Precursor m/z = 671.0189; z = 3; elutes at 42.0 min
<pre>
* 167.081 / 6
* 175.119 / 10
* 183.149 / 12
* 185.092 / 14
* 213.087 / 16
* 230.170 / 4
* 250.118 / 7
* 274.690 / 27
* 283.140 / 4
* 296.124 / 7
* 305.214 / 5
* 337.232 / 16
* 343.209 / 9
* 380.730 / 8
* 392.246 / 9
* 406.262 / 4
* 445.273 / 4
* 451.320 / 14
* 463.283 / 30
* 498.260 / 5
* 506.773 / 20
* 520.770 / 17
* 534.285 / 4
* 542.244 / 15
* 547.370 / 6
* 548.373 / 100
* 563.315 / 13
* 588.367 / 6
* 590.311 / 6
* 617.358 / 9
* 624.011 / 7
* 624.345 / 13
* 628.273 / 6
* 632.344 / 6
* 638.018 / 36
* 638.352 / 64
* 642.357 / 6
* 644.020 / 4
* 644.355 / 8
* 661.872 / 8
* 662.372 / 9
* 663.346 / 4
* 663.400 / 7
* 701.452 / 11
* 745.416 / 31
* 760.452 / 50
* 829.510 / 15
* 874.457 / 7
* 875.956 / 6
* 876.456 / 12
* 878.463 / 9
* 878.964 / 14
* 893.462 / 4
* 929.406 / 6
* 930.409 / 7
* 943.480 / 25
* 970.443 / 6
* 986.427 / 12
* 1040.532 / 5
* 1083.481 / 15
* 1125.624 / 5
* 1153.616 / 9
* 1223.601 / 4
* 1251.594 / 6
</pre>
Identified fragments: 451.32 (y1), 548.37 (y2), 274.69 (y2^2), 663.40 (y3), 760.45 (y4), 380.73 (y4^2), 392.25 (b1), 463.28 (b2), 617.36 (b4), 745.42 (b5), 874.46 (b6), 1251.59 (b9), 445.27 (b2-H2O), 943.48 (b7-H3PO4), 1040.53 (b8-H3PO4), 1153.62 (b9-H3PO4), 1223.60 (a9), 185.09 (int. PD-CO), 213.09 (int. PD), 283.14 (int. PGQ), 305.21 (tag ion)
Peptide matches:
#1 (tmtpro)-SAPGQES(ph)PIPDPK(tmtpro) (confidence 0.99)
Mods: a TMTpro tag on the N-terminus, phosphorylation on S7 and a TMTpro tag on K13
Calculated monoisotopic mass: 2010.0320 Da
Precursor mass error: +1.4 ppm
Matched intensity: 46%
Backbone bonds with an ion: 9 of 12
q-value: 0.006
Precursor neutral mass: 2010.035 Da
Specificity: one end was not made by the enzyme

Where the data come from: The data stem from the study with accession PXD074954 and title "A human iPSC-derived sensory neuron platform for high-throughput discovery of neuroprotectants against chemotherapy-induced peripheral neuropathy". The specimen is from Homo sapiens. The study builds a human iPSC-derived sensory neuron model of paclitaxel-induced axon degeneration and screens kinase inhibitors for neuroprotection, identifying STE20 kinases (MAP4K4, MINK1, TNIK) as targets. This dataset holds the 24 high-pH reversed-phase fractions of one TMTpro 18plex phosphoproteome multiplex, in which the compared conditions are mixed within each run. Sample details: run type: fraction series; extract: Fe-NTA phosphopeptide enrichment; fraction: 11. Digestion: trypsin. Recorded with HCD fragmentation (instrument: Orbitrap Ascend).